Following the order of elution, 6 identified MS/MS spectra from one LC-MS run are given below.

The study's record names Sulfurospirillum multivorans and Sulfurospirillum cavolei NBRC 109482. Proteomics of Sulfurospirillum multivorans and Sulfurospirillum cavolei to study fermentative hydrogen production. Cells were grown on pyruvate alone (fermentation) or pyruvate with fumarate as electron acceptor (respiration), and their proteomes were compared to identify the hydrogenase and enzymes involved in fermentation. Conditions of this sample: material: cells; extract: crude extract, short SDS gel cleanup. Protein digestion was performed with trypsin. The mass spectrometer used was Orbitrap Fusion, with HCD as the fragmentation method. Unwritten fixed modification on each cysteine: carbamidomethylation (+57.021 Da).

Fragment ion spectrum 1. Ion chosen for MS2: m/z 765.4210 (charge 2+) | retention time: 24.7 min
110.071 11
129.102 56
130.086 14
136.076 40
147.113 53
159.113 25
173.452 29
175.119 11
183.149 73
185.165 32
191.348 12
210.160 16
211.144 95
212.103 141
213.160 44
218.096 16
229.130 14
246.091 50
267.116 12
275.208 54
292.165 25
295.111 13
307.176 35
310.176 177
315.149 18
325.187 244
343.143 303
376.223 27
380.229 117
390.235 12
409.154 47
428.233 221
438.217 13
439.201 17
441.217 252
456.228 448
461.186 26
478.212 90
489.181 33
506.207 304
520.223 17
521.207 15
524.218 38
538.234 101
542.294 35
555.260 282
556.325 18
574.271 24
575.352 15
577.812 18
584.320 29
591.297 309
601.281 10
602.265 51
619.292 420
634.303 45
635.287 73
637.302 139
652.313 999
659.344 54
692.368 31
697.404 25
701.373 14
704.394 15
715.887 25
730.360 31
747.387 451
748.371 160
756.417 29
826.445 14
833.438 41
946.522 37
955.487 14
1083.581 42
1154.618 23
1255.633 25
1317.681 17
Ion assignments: 147.11 y1, 275.21 y2, 390.24 y3, 575.35 y5, 704.39 y6, 833.44 y7, 946.52 y8, 1083.58 y9, 542.29 y9^2, 1154.62 y10, 577.81 y10^2, 1317.68 y11, 659.34 y11^2, 715.89 y12^2, 213.16 b2, 376.22 b3, 584.32 b5, 697.40 b6, 826.45 b7, 955.49 b8, 1255.63 b11, 692.37 b12^2, 129.10 y1-H2O, 130.09 y1-NH3, 185.17 a2, 556.33 a5, 756.42 parent-H2O^2, 110.07 imm(H), 136.08 imm(Y)
First choice: VLYAHIEEGKDKK
Confidence: strong
Elemental formula: C69H112N18O21; Theoretical neutral mass: 1528.8249 Da; Intensity explained: 12%

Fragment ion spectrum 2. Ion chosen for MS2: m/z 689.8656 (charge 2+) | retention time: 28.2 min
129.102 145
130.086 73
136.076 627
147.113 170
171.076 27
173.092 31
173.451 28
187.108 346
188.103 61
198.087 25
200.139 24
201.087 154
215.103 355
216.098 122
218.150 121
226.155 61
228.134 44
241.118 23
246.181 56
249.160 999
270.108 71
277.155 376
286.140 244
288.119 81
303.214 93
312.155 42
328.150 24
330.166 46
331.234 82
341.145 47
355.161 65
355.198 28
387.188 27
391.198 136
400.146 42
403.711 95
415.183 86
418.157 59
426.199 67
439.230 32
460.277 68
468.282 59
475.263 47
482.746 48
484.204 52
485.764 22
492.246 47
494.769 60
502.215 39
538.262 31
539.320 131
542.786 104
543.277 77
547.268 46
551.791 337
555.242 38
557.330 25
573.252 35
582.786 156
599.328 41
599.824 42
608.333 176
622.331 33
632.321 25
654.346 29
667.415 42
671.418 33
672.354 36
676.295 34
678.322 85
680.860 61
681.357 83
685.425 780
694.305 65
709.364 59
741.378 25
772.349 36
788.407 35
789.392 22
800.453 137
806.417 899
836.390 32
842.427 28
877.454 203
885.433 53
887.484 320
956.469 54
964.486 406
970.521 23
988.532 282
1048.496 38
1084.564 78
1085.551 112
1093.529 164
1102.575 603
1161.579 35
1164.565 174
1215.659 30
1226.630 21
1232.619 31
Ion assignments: 147.11 y1, 218.15 y2, 331.23 y3, 460.28 y4, 685.43 y6, 800.45 y7, 887.48 y8, 988.53 y9, 494.77 y9^2, 1102.58 y10, 551.79 y10^2, 1215.66 y11, 608.33 y11^2, 277.16 b2, 391.20 b3, 492.25 b4, 694.31 b6, 1048.50 b9, 1161.58 b10, 1232.62 b11, 129.10 y1-H2O, 130.09 y1-NH3, 200.14 y2-H2O, 667.42 y6-H2O, 970.52 y9-H2O, 485.76 y9-H2O^2, 1084.56 y10-H2O, 1085.55 y10-NH3, 542.79 y10-H2O^2, 543.28 y10-NH3^2, 599.33 y11-H2O^2, 599.82 y11-NH3^2, 676.30 b6-H2O, 249.16 a2, 680.86 parent-H2O^2, 681.36 parent-NH3^2, 188.10 internal NT-CO, 198.09 internal NT-H2O, 216.10 internal NT, 226.16 internal PK, 228.13 internal LN, 355.20 internal PKE, 418.16 internal NTSD, 468.28 internal PKEL, 539.32 internal PKELA, 136.08 imm(Y)
First choice: YLNTSDPKELAK
Confidence: very strong
Elemental formula: C61H99N15O21; Theoretical neutral mass: 1377.7140 Da; Intensity explained: 58%
Probably mixed in: DVAESAPSFGDRK/2 at m/z 689.83, with 215.10 b2, 286.14 b3, 303.21 y2, 415.18 b4, 475.26 y4, 502.22 b5, 573.25 b6, 622.33 y5, 709.36 y6, 806.42 y7, 877.45 y8, 964.49 y9, 1093.53 y10, 1164.57 y11

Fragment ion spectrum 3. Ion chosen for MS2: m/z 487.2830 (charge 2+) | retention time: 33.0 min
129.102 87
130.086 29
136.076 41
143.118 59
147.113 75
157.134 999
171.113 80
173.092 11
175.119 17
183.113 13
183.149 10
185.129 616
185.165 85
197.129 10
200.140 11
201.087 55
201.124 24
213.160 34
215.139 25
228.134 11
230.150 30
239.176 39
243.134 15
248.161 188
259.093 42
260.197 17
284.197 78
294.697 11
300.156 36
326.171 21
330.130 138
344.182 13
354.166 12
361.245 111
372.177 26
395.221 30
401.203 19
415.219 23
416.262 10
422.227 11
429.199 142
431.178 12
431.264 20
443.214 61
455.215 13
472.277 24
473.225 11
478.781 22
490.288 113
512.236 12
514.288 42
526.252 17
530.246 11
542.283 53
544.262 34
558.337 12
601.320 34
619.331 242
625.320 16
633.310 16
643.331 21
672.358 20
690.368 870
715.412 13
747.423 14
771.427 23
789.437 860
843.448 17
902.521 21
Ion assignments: 147.11 y1, 248.16 y2, 361.25 y3, 490.29 y4, 619.33 y5, 690.37 y6, 789.44 y7, 395.22 y7^2, 902.52 y8, 185.13 b2, 284.20 b3, 129.10 y1-H2O, 130.09 y1-NH3, 230.15 y2-H2O, 472.28 y4-H2O, 601.32 y5-H2O, 672.36 y6-H2O, 771.43 y7-H2O, 157.13 a2, 143.12 internal VA-CO, 171.11 internal VA, 173.09 internal AE-CO, 185.17 internal LV-CO, 197.13 internal IT-H2O, 201.09 internal AE, 213.16 internal LV, 215.14 internal IT, 243.13 internal EI, 259.09 internal EE, 300.16 internal VAE, 326.17 internal EIT-H2O, 330.13 internal AEE, 344.18 internal EIT, 354.17 internal EEI-H2O, 372.18 internal EEI, 429.20 internal VAEE, 443.21 internal AEEI, 473.23 internal EEIT
First choice: ALVAEEITK
Confidence: very strong
Elemental formula: C43H76N10O15; Theoretical neutral mass: 972.5492 Da; Intensity explained: 90%

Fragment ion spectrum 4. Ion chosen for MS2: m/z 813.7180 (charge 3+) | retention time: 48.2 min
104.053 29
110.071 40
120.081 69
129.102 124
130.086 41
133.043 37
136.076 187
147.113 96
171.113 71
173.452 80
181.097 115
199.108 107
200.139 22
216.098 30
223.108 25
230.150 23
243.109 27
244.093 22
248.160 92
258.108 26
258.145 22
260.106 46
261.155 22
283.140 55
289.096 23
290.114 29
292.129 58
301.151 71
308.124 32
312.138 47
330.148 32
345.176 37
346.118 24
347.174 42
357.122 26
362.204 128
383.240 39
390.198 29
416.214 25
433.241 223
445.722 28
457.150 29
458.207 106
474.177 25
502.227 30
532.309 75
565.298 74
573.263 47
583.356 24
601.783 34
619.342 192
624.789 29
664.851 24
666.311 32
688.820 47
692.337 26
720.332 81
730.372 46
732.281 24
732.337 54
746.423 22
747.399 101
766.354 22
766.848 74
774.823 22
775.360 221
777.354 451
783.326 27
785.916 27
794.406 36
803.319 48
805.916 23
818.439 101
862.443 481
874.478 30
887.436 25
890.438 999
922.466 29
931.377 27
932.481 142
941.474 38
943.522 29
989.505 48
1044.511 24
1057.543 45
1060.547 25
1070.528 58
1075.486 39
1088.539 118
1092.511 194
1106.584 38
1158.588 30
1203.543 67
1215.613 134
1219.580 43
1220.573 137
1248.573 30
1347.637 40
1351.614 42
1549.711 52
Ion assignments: 147.11 y1, 248.16 y2, 362.20 y3, 433.24 y4, 532.31 y5, 619.34 y6, 747.40 y7, 818.44 y8, 932.48 y9, 1092.51 y10, 1220.57 y11, 1351.61 y12, 1549.71 y14, 775.36 y14^2, 502.23 b4, 573.26 b5, 720.33 b6, 777.35 b7, 890.44 b8, 445.72 b8^2, 1088.54 b10, 1219.58 b11, 1347.64 b12, 129.10 y1-H2O, 130.09 y1-NH3, 230.15 y2-H2O, 345.18 y3-NH3, 416.21 y4-NH3, 258.15 y5-NH3^2, 730.37 y7-NH3, 1075.49 y10-NH3, 1203.54 y11-NH3, 766.35 y14-H2O^2, 766.85 y14-NH3^2, 1070.53 b10-H2O, 601.78 b11-NH3^2, 692.34 a6, 862.44 a8, 1060.55 a10, 171.11 internal GI, 181.10 internal PT-H2O, 199.11 internal PT, 216.10 internal QS, 260.11 internal MQ, 289.10 internal QC, 312.14 internal PTM-H2O, 330.15 internal PTM, 346.12 internal CNA, 458.21 internal PTMQ, 474.18 internal QCNA, 732.28 internal PTMQCN, 104.05 imm(M), 120.08 imm(F), 133.04 imm(C(cam))
First choice: TRDEAFGIPTMQCNAQSVANTK
Confidence: very strong
Elemental formula: C100H163N31O36S2; Theoretical neutral mass: 2438.1318 Da; Intensity explained: 75%

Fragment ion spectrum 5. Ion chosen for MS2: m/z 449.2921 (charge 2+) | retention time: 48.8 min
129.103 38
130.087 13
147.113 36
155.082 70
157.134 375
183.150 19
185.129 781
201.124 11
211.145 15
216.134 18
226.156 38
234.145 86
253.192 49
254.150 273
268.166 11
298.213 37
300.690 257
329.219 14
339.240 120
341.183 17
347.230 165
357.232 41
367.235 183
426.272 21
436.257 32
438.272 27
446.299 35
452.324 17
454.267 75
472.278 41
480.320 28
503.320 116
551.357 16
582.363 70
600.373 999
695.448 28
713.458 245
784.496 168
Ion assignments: 147.11 y1, 234.15 y2, 347.23 y3, 446.30 y4, 503.32 y5, 600.37 y6, 300.69 y6^2, 713.46 y7, 357.23 y7^2, 784.50 y8, 185.13 b2, 298.21 b3, 551.36 b6, 129.10 y1-H2O, 130.09 y1-NH3, 216.13 y2-H2O, 329.22 y3-H2O, 582.36 y6-H2O, 695.45 y7-H2O, 157.13 a2, 155.08 internal PG, 183.15 internal LP-CO, 201.12 internal LS, 211.15 internal LP, 254.15 internal PGV, 268.17 internal LPG, 367.24 internal LPGV, 454.27 internal PGVLS
First choice: IALPGVLSK
Confidence: very strong
Elemental formula: C42H76N10O11; Theoretical neutral mass: 896.5695 Da; Intensity explained: 92%

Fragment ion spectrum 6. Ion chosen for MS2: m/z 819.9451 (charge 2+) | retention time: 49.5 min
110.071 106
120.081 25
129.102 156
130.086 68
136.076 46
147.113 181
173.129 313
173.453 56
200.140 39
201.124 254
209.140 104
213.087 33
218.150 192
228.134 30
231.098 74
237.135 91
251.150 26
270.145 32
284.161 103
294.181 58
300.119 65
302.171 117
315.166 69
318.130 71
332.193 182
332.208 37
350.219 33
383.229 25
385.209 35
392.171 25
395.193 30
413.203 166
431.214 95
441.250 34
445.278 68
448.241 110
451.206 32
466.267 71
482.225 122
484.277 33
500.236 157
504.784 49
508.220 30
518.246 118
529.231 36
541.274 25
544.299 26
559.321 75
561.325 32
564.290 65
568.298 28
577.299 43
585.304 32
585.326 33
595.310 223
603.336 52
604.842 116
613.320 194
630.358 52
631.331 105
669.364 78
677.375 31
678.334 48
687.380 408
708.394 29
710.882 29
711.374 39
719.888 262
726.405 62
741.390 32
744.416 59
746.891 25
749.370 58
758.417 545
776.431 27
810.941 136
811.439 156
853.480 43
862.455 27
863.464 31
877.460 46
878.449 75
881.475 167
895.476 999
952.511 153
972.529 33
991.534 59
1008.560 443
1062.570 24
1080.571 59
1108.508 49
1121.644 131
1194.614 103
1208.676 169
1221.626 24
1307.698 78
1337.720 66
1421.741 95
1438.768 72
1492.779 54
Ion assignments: 147.11 y1, 218.15 y2, 332.19 y3, 445.28 y4, 559.32 y5, 630.36 y6, 687.38 y7, 758.42 y8, 895.48 y9, 448.24 y9^2, 1008.56 y10, 504.78 y10^2, 1121.64 y11, 561.33 y11^2, 1208.68 y12, 604.84 y12^2, 1337.72 y13, 669.36 y13^2, 1438.77 y14, 719.89 y14^2, 776.43 y15^2, 201.12 b2, 302.17 b3, 431.21 b4, 518.25 b5, 631.33 b6, 744.42 b7, 881.48 b8, 952.51 b9, 1080.57 b11, 1194.61 b12, 1307.70 b13, 1421.74 b14, 711.37 b14^2, 1492.78 b15, 746.89 b15^2, 129.10 y1-H2O, 130.09 y1-NH3, 200.14 y2-H2O, 315.17 y3-NH3, 741.39 y8-NH3, 878.45 y9-NH3, 710.88 y14-H2O^2, 284.16 b3-H2O, 413.20 b4-H2O, 500.24 b5-H2O, 613.32 b6-H2O, 726.41 b7-H2O, 863.46 b8-H2O, 173.13 a2, 603.34 a6, 853.48 a8, 810.94 parent-H2O^2, 811.44 parent-NH3^2, 213.09 internal TE-H2O, 228.13 internal NL, 231.10 internal TE, 251.15 internal IH, 300.12 internal TES-H2O, 318.13 internal TES, 110.07 imm(H)
First choice: SLTESLIHAGANLNAK
Confidence: very strong
Elemental formula: C70H119N21O24; Theoretical neutral mass: 1637.8737 Da; Intensity explained: 81%